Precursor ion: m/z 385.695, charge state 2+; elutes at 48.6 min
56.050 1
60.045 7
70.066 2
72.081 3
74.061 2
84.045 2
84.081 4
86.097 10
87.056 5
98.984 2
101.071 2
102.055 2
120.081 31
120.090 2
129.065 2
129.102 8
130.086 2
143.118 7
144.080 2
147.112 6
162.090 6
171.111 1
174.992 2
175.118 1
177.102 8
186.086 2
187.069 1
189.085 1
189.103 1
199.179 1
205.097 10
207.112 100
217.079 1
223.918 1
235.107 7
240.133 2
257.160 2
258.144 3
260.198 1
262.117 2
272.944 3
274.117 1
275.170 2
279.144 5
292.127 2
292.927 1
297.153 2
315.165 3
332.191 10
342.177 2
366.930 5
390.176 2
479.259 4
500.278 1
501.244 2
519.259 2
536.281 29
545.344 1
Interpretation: SFGFGQK
Match confidence: 99%
Modifications: none
Chemical formula: C36H51N9O10
Backbone bonds with an ion: 6 of 6
Organism: Bacillus atrophaeus
Precursor neutral mass: 769.375 Da
Order taken from the database: none
Identified fragments: a1 at 60.045, Imm-Q-NH3 at 84.045, Imm-K-NH3 at 84.081, Imm-Q at 101.071, Imm-F at 120.081, y1-H2O at 129.102, y1-NH3 at 130.086, y1 at 147.112, FG-CO internal at 177.102, GQ internal at 186.086, FG internal at 205.097, a2 at 207.112, b2 at 235.107, y4(2+) at 240.133, y2-H2O at 257.160, y2-NH3 at 258.144, GFG internal at 262.117, b3-H2O at 274.117, y2 at 275.170, b3 at 292.127, y3-NH3 at 315.165, y3 at 332.191, y6(2+) at 342.177, GFGQ internal at 390.176, y4 at 479.259, y5-NH3 at 519.259, y5 at 536.281

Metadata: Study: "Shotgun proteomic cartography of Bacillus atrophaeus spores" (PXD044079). The origin of the sample is Bacillus atrophaeus ATCC 9372. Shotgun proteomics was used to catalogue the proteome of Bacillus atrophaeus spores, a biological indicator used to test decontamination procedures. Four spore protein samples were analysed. The protease used was trypsin. Mass spectrometer used: Q Exactive HF.